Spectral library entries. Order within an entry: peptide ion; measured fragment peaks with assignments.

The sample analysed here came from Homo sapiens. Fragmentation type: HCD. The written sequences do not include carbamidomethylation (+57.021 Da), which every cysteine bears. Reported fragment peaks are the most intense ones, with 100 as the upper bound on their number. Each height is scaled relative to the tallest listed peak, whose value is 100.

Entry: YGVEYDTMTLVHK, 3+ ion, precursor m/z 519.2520
110.071 / 16 [imm(H)]
119.049 / 13
129.102 / 31 [y1-H2O]
130.086 / 6 [y1-NH3]
136.075 / 100 [imm(Y)]
147.043 / 4
147.112 / 7 [y1]
148.075 / 9
156.076 / 9
157.097 / 17 [int GV]
160.078 / 1
166.060 / 1
171.076 / 2
176.070 / 1
183.113 / 2
187.143 / 4 [int TL-CO]
189.086 / 1 [int DT-CO]
193.096 / 8 [a2]
199.070 / 1 [int DT-H2O]
201.123 / 8 [int VE-CO]
202.086 / 2
205.099 / 4 [int TM-CO]
209.139 / 3 [int VH-CO]
215.084 / 2 [int TM-H2O]
215.138 / 2 [int TL]
217.081 / 3 [int DT]
220.109 / 3
221.091 / 23 [b2]
229.118 / 8 [int VE]
233.092 / 5 [int TM]
237.134 / 15 [int VH]
247.107 / 11
247.143 / 1
248.149 / 6
251.101 / 2 [int YD-CO]
255.144 / 2
265.117 / 8 [int EY-CO]
266.160 / 29 [y2-H2O]
275.101 / 8 [int EY-H2O]
275.137 / 4
279.096 / 5 [int YD]
284.171 / 28 [y2]
286.139 / 6 [int GVE]
287.101 / 2
293.110 / 2 [int EY]
299.060 / 1
299.188 / 1 [y5^2+]
316.130 / 1 [int TMT-H2O]
320.160 / 4 [b3]
328.167 / 1
332.206 / 1
334.141 / 1 [int TMT]
350.217 / 5 [int LVH]
362.134 / 3 [int YDT-H2O]
365.227 / 3 [y3-H2O]
380.143 / 3 [int YDT]
383.238 / 14 [y3]
386.169 / 1
390.128 / 4 [int EYD-H2O]
397.224 / 1
404.180 / 2
408.139 / 2 [int EYD]
421.206 / 2 [a4]
423.269 / 3
438.165 / 2
449.203 / 4 [b4]
451.265 / 7 [int TLVH]
452.250 / 2
469.275 / 2
473.165 / 4
491.176 / 6
496.322 / 11 [y4]
528.206 / 1
544.241 / 2
546.219 / 2
562.249 / 1
579.359 / 4 [y5-H2O]
582.306 / 2
597.369 / 28 [y5]
601.290 / 1
609.797 / 2 [y10-H2O^2+]
610.299 / 2 [y10-H2O^2+ isotope]
636.370 / 2
683.353 / 1
705.252 / 2
710.400 / 3 [y6-H2O]
723.263 / 1
727.288 / 1 [b6]
728.409 / 10 [y6]
798.381 / 1
810.327 / 1 [b7-H2O]
811.320 / 1
811.450 / 2 [y7-H2O]
829.459 / 9 [y7]
926.474 / 3 [y8-H2O]
944.485 / 9 [y8]
1089.536 / 1 [y9-H2O]
1090.526 / 2 [y9-NH3]
1107.551 / 5 [y9]
1236.590 / 1 [y10]
Confidence in the match: high

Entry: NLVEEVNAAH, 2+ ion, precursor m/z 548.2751
110.072 / 9 [imm(H)]
141.103 / 6
155.118 / 9
156.077 / 30 [y1]
183.113 / 18
185.166 / 5 [int LV-CO]
186.087 / 1 [int NA]
197.927 / 1
200.140 / 100 [a2]
201.124 / 6 [int VE-CO]
209.103 / 2 [y2-H2O]
211.107 / 2 [b2-NH3]
213.161 / 2 [int LV]
227.114 / 15 [y2]
228.113 / 2
228.135 / 43 [b2]
229.118 / 6 [int VE]
257.124 / 2 [int NAA]
259.092 / 2 [int EE]
268.165 / 6
275.255 / 1
282.181 / 2
285.155 / 2 [int VNA]
286.558 / 1
298.151 / 6 [y3]
299.207 / 2 [a3]
309.191 / 1 [b3-H2O]
310.176 / 3 [b3-NH3]
327.203 / 25 [b3]
343.160 / 2 [int EVN]
356.194 / 1 [int VNAA]
358.161 / 7 [int VEE]
384.179 / 1
395.170 / 2 [y4-NH3]
396.182 / 1
412.194 / 12 [y4]
454.189 / 1
485.235 / 2
495.255 / 1
511.262 / 15 [y5]
515.213 / 1
525.228 / 5
543.242 / 3
569.261 / 1
587.280 / 2
597.279 / 1
614.280 / 5
619.918 / 2
622.299 / 2 [y6-H2O]
640.307 / 13 [y6]
642.306 / 3
650.825 / 2
751.336 / 11 [y7-H2O]
769.348 / 41 [y7]
850.410 / 2 [y8-H2O]
868.417 / 36 [y8]
991.492 / 3
992.481 / 2
Confidence in the match: high

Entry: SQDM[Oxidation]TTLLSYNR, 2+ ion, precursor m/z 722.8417
110.071 / 7
120.081 / 11
129.102 / 18
130.086 / 6
136.076 / 13 [imm(Y)]
141.102 / 5
147.113 / 10
157.097 / 5
158.092 / 8 [y1-NH3]
164.034 / 6
169.133 / 4
171.076 / 7
173.128 / 6
175.119 / 34 [y1]
181.061 / 25
182.045 / 11
185.092 / 7
185.165 / 5
188.103 / 6 [a2]
198.087 / 6 [b2-H2O]
199.072 / 12 [b2-NH3]
199.181 / 4
201.124 / 6
210.025 / 5
213.087 / 4
215.139 / 8
216.098 / 49 [b2]
230.113 / 4
242.150 / 8
243.134 / 4
244.093 / 7
246.043 / 5
248.160 / 5
260.197 / 6
263.070 / 19
263.139 / 6
272.088 / 5
272.135 / 10 [y2-NH3]
272.173 / 4
278.077 / 11
278.114 / 4
289.162 / 13 [y2]
296.089 / 4
313.116 / 5 [b3-H2O]
314.099 / 18 [b3-NH3]
327.131 / 5
331.125 / 46 [b3]
331.234 / 5
346.107 / 8 [int DM[Oxidation]T-H2O]
364.117 / 10 [int DM[Oxidation]T]
374.103 / 5
383.195 / 4
392.182 / 14
425.117 / 10
429.148 / 7
435.203 / 6 [y3-NH3]
447.153 / 10
452.225 / 29 [y3]
460.282 / 5
463.220 / 8 [int M[Oxidation]TTL]
477.246 / 4
478.166 / 8
494.272 / 39
495.282 / 4
508.156 / 4
522.237 / 8
526.168 / 4
539.205 / 6
539.225 / 12
539.266 / 100
540.186 / 5
560.247 / 4
561.207 / 4
609.209 / 4
635.328 / 5
652.274 / 7
652.301 / 12
652.356 / 78
675.304 / 6
765.377 / 16
765.447 / 57
788.396 / 5
848.491 / 5
866.419 / 27
866.503 / 74
931.531 / 5
949.453 / 5
949.548 / 13
967.460 / 26
967.560 / 56
1050.490 / 12
1050.604 / 21
1114.611 / 5
1147.501 / 5
1147.631 / 7
1165.512 / 45
1165.643 / 66
1211.634 / 4
1229.507 / 16
1229.649 / 21
Confidence in the match: high

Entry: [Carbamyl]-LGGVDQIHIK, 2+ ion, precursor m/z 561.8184
120.081 / 3
129.102 / 100 [a1]
130.086 / 12 [y1-NH3]
136.076 / 11
143.118 / 25
147.113 / 26 [y1]
157.097 / 39 [b1]
166.061 / 3
169.097 / 3
171.113 / 19
175.119 / 11
179.081 / 3
186.124 / 10 [a2]
187.071 / 3
197.092 / 3
200.140 / 6
201.124 / 3
214.119 / 36 [b2]
215.103 / 3 [int VD]
218.150 / 3
223.156 / 21 [int IH-CO]
228.134 / 34
240.134 / 4
242.187 / 3 [y2-H2O]
244.093 / 9 [int DQ]
244.166 / 3
251.150 / 48 [int IH]
254.114 / 4
260.197 / 19 [y2]
262.140 / 4
269.161 / 3
271.140 / 39 [b3]
272.124 / 3 [int GVD]
272.171 / 3
293.113 / 3
294.156 / 13
294.181 / 4
299.172 / 5
299.208 / 9
325.187 / 4
329.145 / 8 [int GGVD]
343.162 / 5 [int VDQ]
346.173 / 3
353.182 / 4
357.179 / 5 [int DQI]
362.184 / 5
364.234 / 7 [int IHI]
370.208 / 4 [b4]
377.216 / 4 [y6^2+]
379.210 / 5 [int QIH]
379.246 / 4 [y3-H2O]
397.256 / 70 [y3]
400.185 / 4 [int GVDQ]
426.750 / 4 [y7^2+]
431.667 / 6
455.261 / 4 [y8^2+]
457.203 / 6
466.241 / 7
475.263 / 3 [y9-NH3^2+]
483.771 / 8 [y9^2+]
489.180 / 6
492.294 / 3 [int QIHI]
494.236 / 34 [int DQIH]
503.294 / 5
510.340 / 16 [y4]
523.318 / 4
525.266 / 4
542.293 / 4
544.288 / 3
553.233 / 3
553.266 / 3
565.309 / 3
570.288 / 8
579.323 / 5
593.306 / 5
605.304 / 3
607.320 / 16
620.385 / 6
621.372 / 11 [y5-NH3]
638.398 / 19 [y5]
650.325 / 10
662.324 / 3
679.352 / 16
690.319 / 3
706.387 / 3
707.347 / 35
715.373 / 16
735.416 / 6 [y6-H2O]
736.398 / 6 [y6-NH3]
753.426 / 75 [y6]
763.411 / 9
785.448 / 4
792.436 / 13
820.432 / 27
828.461 / 5
852.493 / 13 [y7]
864.449 / 3
909.516 / 18 [y8]
948.526 / 4 [y9-H2O]
966.537 / 80 [y9]
Confidence in the match: high